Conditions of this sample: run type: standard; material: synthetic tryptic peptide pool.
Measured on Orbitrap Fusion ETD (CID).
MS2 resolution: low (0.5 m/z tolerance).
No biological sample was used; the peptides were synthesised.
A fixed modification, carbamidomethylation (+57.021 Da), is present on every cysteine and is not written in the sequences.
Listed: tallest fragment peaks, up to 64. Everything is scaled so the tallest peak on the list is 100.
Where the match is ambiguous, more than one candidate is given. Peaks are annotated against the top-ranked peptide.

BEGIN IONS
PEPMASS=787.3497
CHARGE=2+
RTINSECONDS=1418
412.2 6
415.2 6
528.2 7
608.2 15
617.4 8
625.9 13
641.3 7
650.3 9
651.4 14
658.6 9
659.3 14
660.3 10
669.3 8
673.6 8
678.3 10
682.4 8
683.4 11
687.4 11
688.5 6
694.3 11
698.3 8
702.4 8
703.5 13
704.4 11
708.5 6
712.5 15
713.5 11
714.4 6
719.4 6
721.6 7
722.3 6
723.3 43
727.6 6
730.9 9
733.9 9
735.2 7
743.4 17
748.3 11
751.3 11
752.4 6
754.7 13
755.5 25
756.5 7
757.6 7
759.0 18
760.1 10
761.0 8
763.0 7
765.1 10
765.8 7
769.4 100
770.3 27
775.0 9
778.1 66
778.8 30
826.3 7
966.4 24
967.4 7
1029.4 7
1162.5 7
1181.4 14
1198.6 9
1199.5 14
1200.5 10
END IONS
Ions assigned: 608.2: y6; 755.5: y7; 826.3: y8; 650.3: y12++; 748.3: b6; 966.4: b8; 1181.4: b10; 678.3: b12++; 778.1: parent-H2O++; 756.5: y7 iso1; 967.4: b8 iso1
Leading candidate: CNQCGKAFSQSSSL (90%)
Calculated monoisotopic mass: 1572.6661 Da
Explained intensity: 23%
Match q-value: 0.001
Observed mass: 1572.685 Da
Residues whose order the peaks leave open: C1-N2, Q3-K6, S9-Q10, S13-L14